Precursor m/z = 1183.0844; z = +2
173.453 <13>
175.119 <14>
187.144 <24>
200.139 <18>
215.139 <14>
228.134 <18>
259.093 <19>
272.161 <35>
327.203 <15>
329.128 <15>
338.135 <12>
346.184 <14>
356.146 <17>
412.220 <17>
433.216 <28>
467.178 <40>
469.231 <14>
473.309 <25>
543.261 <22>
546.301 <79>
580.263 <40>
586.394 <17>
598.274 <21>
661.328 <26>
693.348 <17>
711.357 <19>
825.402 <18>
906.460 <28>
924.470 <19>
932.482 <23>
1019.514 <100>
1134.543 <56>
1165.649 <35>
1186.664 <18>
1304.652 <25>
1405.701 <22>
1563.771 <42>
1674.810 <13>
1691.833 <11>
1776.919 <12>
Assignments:
y1: 175.119
y3: 346.184
y4: 433.216
y5: 546.301
y6: 661.328
y9: 932.482
y10: 1019.514
y11: 1134.543
y13: 1304.652
y14: 1405.701
y16: 1563.771
y17: 1691.833
b2: 215.139
b3: 272.161
y17-NH3: 1674.810
b6-H2O: 543.261
a2: 187.144
Top candidate: TIGMSALQGTTGLN(deam)SGTIDLSGNR, 99%
Calculated mass: 2364.1591 Da | Precursor mass error: -2.1 ppm | Explained intensity: 54% | Cleavages seen: 14 of 23 | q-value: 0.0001 | Organism: Fusobacterium nucleatum | Observed mass: 2364.154 Da

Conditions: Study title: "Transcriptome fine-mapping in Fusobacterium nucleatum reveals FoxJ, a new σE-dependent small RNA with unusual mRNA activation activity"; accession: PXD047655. Sampled organism(s): Fusobacterium nucleatum subsp. nucleatum ATCC 23726. Sample conditions: strain: ATCC 23726; material: cells; genome: NZ_CP028109.1. Enzyme: trypsin. Mass spectrometer Orbitrap Fusion, fragmentation HCD.